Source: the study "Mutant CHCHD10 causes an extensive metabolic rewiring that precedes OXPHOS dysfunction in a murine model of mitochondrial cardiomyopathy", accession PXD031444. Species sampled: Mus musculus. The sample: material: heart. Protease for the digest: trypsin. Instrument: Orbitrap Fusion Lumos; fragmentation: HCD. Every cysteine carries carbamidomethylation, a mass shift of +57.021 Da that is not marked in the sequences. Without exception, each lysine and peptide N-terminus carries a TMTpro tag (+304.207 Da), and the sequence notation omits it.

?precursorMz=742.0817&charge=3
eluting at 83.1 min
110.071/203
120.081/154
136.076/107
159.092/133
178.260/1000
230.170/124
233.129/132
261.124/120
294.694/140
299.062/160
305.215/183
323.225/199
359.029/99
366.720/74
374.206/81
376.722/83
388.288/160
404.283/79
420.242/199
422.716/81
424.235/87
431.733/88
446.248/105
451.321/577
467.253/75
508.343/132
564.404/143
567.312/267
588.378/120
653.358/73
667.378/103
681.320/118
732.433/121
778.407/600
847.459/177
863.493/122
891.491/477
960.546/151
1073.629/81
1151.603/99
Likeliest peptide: DFPNLPYLIDGSHK (high)
Elemental formula: C91[13C]14H160N20[15N]4O28
Theoretical neutral mass: 2223.2185 Da
Mass error: +2.1 ppm
Backbone bonds with an ion: 10 of 13
Observed mass: 2223.223 Da
Termini: one end was not made by the enzyme
Assignments: 110.07 [imm H], 120.08 [imm F], 136.08 [imm Y], 233.13 [int. PY-CO], 261.12 [int. PY], 294.69 [y2++], 305.22 [whole tag], 366.72 [y4++], 374.21 [int. LPY], 420.24 [b1], 424.24 [y5++], 451.32 [y1], 567.31 [b2], 588.38 [y2], 667.38 [y9++], 732.43 [y4], 778.41 [b4], 847.46 [y5], 863.49 [a5], 891.49 [b5], 960.55 [y6], 1073.63 [y7], 1151.60 [b7]